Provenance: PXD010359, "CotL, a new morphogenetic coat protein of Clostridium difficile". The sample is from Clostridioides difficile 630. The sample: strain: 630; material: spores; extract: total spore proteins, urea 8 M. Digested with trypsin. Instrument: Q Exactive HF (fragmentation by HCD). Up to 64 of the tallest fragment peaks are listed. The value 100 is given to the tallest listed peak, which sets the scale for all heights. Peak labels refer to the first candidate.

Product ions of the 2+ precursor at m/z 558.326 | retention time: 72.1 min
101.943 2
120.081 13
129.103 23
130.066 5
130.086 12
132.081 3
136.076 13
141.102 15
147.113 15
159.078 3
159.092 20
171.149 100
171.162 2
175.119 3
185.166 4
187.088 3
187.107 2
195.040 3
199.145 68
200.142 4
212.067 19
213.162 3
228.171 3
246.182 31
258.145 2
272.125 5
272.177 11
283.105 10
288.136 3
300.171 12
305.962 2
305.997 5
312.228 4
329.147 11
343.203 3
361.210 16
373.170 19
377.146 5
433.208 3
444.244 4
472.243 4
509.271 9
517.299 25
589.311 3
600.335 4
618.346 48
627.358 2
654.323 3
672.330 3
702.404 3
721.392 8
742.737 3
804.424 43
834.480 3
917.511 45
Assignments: 147.11 y1, 246.18 y2, 361.21 y3, 517.30 y5, 618.35 y6, 804.42 y7, 917.51 y8, 199.15 b2, 312.23 b3, 129.10 y1-H2O, 130.09 y1-NH3, 228.17 y2-H2O, 600.34 y6-H2O, 171.15 a2, 159.08 internal-TG, 185.17 internal-VL-CO, 213.16 internal-VL, 258.15 internal-TGV, 272.13 internal-GVD, 272.18 internal-LW-CO, 288.14 internal-WT, 300.17 internal-LW, 373.17 internal-TGVD, 159.09 imm W
Ranked matches:
1. VVLWTGVDVK - 0.99
Modified residues: none
Elemental formula: C53H86N12O14
Monoisotopic mass: 1114.6386 Da
Intensity explained: 75%
Cleavages seen: 7 of 9